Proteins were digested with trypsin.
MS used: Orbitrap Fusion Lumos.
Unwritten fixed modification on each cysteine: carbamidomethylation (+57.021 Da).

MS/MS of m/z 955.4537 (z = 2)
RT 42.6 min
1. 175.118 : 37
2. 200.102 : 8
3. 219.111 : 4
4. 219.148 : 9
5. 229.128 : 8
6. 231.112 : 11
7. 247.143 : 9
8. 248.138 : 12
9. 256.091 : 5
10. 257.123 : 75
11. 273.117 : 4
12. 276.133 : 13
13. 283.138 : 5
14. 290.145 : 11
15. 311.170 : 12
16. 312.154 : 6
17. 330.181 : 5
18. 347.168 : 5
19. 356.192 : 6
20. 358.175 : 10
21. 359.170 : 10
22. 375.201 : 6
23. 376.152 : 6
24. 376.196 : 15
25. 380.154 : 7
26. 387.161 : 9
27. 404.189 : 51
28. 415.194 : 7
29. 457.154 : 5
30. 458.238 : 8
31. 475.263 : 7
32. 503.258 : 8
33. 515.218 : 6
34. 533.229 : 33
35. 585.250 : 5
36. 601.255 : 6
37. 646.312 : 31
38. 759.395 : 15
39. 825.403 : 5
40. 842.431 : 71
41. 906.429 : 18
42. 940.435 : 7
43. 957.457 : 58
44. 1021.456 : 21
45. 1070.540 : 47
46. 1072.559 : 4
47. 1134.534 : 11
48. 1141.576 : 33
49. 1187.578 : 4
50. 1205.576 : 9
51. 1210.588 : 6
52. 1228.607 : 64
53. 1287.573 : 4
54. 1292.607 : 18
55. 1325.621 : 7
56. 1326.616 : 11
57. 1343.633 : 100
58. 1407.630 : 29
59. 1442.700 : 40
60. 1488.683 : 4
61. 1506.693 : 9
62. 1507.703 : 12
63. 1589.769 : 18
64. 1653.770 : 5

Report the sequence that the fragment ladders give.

The neutral mass of the precursor (m/z 955.4537, 2+) is 1908.893 Da.

y ladder (C-terminus first), start = water + proton (19.018):
y1 175.118: +156.100 = R
y2 290.145: +115.027 = D
y4 533.229: +243.084 = possibly D + Q, or E + N, or G + W (order not shown)
y5 646.312: +113.083 = L/I
y6 759.395: +113.083 = L/I
y7 906.429: +147.034 = M(+15.99)
y8 1021.456: +115.027 = D
y9 1134.534: +113.078 = L/I
y10 1205.576: +71.042 = A
y11 1292.607: +87.031 = S
y12 1407.630: +115.023 = D
y14 1653.770: +246.140 = possibly F + V (order not shown)
The last y ion falls 256.13 short of MH+, which corresponds to tentatively Q + Q

Starting from a proton (1.007), the b series reads from the N-terminus:
b(n) 257.123: +256.116 = tentatively Q + Q
b(n) 404.189: +147.066 = F
b(n) 503.258: +99.069 = V
b(n) 1506.693: +1003.435 = a gap of unknown composition
What remains between the final b ion and the whole peptide (MH+, less water)? 385.20 = a gap of unknown composition

b 1506.693 plus y 533.229 differs from the neutral mass plus two protons by 129.01 = E
b 1506.693 plus y 290.145 differs from the neutral mass plus two protons by 114.07 = N

That gives (256.116 Da)FVDSALDM(ox)LLENDR; these steps do not settle the rest. L is written for L/I.

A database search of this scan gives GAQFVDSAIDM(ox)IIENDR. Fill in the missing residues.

- GAQ: calculated 256.117, observed 256.116
The whole peptide comes to 1908.889 Da, against 1908.893 measured.

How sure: 90%
Matched peaks: [(175.118, "y1"), (229.128, "a3"), (257.123, "b3"), (273.117, "y2-NH3"), (290.145, "y2"), (347.168, "AQF internal"), (375.201, "QFV internal"), (376.152, "IDM(ox) internal"), (376.196, "a4"), (387.161, "b4-NH3"), (404.189, "b4"), (475.263, "a5"), (503.258, "b5"), (515.218, "y4-H2O"), (533.229, "y4"), (601.255, "b6-NH3"), (646.312, "y5"), (759.395, "y6"), (842.431, "y7-CH4SO"), (906.429, "y7"), (957.457, "y8-CH4SO"), (1021.456, "y8"), (1070.540, "y9-CH4SO"), (1134.534, "y9"), (1141.576, "y10-CH4SO"), (1205.576, "y10"), (1228.607, "y11-CH4SO"), (1292.607, "y11"), (1343.633, "y12-CH4SO"), (1407.630, "y12"), (1442.700, "y13-CH4SO"), (1488.683, "b14-H2O"), (1506.693, "b14"), (1507.703, "b14 M+1"), (1589.769, "y14-CH4SO"), (1653.770, "y14")]